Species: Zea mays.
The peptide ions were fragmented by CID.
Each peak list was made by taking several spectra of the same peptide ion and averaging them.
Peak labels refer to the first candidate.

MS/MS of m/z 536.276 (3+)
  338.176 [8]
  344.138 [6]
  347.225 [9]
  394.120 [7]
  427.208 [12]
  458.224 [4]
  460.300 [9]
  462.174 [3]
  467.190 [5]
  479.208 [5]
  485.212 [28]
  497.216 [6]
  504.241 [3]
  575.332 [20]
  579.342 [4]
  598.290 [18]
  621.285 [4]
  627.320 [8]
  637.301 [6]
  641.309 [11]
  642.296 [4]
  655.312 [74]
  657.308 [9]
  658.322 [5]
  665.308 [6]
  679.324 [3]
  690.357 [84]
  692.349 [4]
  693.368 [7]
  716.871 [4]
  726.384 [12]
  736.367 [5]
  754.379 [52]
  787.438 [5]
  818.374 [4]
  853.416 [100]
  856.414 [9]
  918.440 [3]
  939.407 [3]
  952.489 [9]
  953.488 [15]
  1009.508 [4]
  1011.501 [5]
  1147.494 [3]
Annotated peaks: 347.225 (y3 +LSK); 460.300 (y4 +I); 575.332 (y5 +D); 690.357 (y6 +D); 853.416 (y7 +Y); 427.208 (y7++); 952.489 (y8 +V); 1009.508 (y9 +G); 338.176 (b3 +LHS); 485.212 (b4 +M[+15.9949]); 598.290 (b5 +L); 655.312 (b6 +G); 754.379 (b7 +V); 1147.494 (b10 +YDD); 467.190 (b4-H2O); 637.301 (b6-H2O); 736.367 (b7-H2O); 627.320 (a6); 726.384 (a7); 344.138 (internal DDI); 394.120 (internal YDD)
Proposed sequence: LHSM[+15.9949]LGVYDDILSK
Assignment confidence: 99%
Modifications: oxidation on M4; Chemical formula: C71H115N17O23S; Share of listed intensity explained: 79%; Bonds covered: 9 of 13